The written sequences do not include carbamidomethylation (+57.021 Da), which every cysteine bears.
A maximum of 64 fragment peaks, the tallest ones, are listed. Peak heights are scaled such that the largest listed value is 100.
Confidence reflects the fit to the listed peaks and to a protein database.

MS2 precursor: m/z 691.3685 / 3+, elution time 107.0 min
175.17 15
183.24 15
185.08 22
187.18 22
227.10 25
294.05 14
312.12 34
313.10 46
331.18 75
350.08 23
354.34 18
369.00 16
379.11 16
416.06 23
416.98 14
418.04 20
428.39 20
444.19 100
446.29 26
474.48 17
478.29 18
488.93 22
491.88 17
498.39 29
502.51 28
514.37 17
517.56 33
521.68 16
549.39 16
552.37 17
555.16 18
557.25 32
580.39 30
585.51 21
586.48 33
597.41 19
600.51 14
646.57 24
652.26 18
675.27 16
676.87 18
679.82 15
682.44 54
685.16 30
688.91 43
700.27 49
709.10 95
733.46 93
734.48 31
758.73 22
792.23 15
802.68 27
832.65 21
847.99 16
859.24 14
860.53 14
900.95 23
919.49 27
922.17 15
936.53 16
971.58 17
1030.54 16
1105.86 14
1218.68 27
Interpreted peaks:
175.17 → y1
313.10 → b3-H2O
331.18 → b3
444.19 → b4
446.29 → y4
557.25 → b5
709.10 → y14++
733.46 → y7
734.48 → y7 iso1
758.73 → y15++
919.49 → y9
1030.54 → y10-H2O
1218.68 → y12
First choice: [Carbamyl]-ATDILVPTLGESVSEATIGR (prob. 0.90)
PTMs: carbamylation on the N-terminus
Formula: C88H150N24O33
Theoretical neutral mass: 2071.0797 Da
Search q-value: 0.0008
Measured neutral mass: 2071.084 Da
Residues whose order the peaks leave open: A1-D3, P7-T8, L9-E11, S12-V13, S14-A16, T17-G19

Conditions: Sample: Methylorubrum extorquens PA1. Recorded for this sample: strain: PA1; material: bacterial cells. Cleavage enzyme: trypsin. The instrument in this experiment was Orbitrap Fusion; ions were fragmented by HCD. Fragment masses are of low resolution, good to about 0.5 m/z.